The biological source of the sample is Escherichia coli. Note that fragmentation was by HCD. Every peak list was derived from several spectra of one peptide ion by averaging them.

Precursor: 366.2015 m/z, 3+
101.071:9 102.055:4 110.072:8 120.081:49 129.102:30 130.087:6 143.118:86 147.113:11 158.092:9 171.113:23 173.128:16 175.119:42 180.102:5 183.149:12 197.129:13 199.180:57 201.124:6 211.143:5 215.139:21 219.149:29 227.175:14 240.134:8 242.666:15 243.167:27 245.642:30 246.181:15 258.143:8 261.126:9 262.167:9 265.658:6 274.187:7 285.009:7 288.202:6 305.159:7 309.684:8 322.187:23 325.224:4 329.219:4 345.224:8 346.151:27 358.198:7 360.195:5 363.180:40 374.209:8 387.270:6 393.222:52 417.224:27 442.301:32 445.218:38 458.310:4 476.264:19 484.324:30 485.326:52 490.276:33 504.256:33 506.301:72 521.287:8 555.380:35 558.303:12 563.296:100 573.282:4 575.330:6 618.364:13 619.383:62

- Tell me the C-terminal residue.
  Arginine [R].

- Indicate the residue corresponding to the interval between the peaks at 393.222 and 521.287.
  Observed 128.065, residue mass 128.059, matched to glutamine (Q).

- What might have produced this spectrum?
  EPHVLQAFR, confident, 99%

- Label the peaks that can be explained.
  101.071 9 imm(Q)
102.055 4 a1
110.072 8 imm(H)
120.081 49 imm(F)
129.102 30 unknown
130.087 6 unknown
143.118 86 unknown
147.113 11 unknown
158.092 9 y1-NH3
171.113 23 unknown
173.128 16 unknown
175.119 42 y1
180.102 5 unknown
183.149 12 unknown
197.129 13 unknown
199.180 57 unknown
201.124 6 unknown
211.143 5 unknown
215.139 21 unknown
219.149 29 unknown
227.175 14 unknown
240.134 8 unknown
242.666 15 unknown
243.167 27 unknown
245.642 30 unknown
246.181 15 unknown
258.143 8 unknown
261.126 9 unknown
262.167 9 unknown
265.658 6 unknown
274.187 7 unknown
285.009 7 unknown
288.202 6 unknown
305.159 7 y2-NH3
309.684 8 unknown
322.187 23 y2
325.224 4 unknown
329.219 4 unknown
345.224 8 unknown
346.151 27 b3-H2O
358.198 7 unknown
360.195 5 prec-H2O+++
363.180 40 unknown
374.209 8 unknown
387.270 6 unknown
393.222 52 y3
417.224 27 unknown
442.301 32 unknown
445.218 38 b4-H2O
458.310 4 unknown
476.264 19 unknown
484.324 30 unknown
485.326 52 unknown
490.276 33 unknown
504.256 33 y4-NH3
506.301 72 unknown
521.287 8 y4
555.380 35 unknown
558.303 12 b5-H2O
563.296 100 unknown
573.282 4 unknown
575.330 6 internal-PHVLQ
618.364 13 unknown
619.383 62 unknown